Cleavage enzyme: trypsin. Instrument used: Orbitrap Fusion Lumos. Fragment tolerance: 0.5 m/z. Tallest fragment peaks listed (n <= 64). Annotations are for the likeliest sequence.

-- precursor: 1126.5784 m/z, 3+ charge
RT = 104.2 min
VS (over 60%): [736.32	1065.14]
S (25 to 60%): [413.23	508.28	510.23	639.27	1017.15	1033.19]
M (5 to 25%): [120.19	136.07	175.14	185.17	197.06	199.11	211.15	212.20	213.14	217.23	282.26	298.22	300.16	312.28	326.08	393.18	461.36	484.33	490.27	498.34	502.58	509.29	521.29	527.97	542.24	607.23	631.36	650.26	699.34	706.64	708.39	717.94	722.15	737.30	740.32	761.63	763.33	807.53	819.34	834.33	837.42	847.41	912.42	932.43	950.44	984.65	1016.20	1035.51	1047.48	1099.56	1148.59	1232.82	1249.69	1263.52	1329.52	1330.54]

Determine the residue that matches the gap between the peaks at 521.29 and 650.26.
Spacing 128.97 -> glutamate (E), residue mass 129.04.

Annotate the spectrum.
175.14: y1
393.18: y3
197.06: y3++
521.29: y4
650.26: y5
763.33: y6
834.33: y7
1065.14: y19++
199.11: b2
300.16: b3
510.23: b5
607.23: b6
807.53: b8
1035.51: b10
1249.69: b12
1148.59: b11 or b22++
120.19: immonium F

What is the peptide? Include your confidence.
PTTPLPSLDLLTPPPSEVEPVDTFALEQM[Oxidation]AR
Chance of being right: 99%
Other possibilities: nothing close